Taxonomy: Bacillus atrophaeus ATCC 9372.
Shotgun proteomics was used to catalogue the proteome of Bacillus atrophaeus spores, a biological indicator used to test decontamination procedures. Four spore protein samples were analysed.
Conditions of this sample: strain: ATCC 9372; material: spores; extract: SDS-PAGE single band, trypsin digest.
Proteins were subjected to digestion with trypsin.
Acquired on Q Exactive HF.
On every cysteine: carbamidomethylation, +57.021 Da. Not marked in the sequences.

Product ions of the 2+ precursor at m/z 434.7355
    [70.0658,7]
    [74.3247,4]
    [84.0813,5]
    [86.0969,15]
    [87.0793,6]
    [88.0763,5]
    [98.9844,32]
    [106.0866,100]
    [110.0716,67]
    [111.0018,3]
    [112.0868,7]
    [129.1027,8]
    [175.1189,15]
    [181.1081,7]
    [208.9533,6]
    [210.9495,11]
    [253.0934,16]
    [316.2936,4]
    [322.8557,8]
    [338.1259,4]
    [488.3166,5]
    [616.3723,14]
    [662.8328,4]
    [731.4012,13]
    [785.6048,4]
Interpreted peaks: [(175.1189, "y1 +R"), (488.3166, "y4 +ITV"), (616.3723, "y5 +Q"), (731.4012, "y6 +D"), (253.0934, "b2 +HD"), (86.0969, "imm(L/I)"), (110.0716, "imm(H)"), (112.0868, "imm(R-NH3)")]
Leading candidate: HDQITVR
Estimated confidence: 99%
Molecular formula: C36H61N13O12
Precursor error: +0.2 ppm
Matched intensity: 41%
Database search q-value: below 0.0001
Protein match: Nitroreductase (BATR1942_15900, A0ABN3ZDM7)
Position in protein: 28-34
Species: Bacillus atrophaeus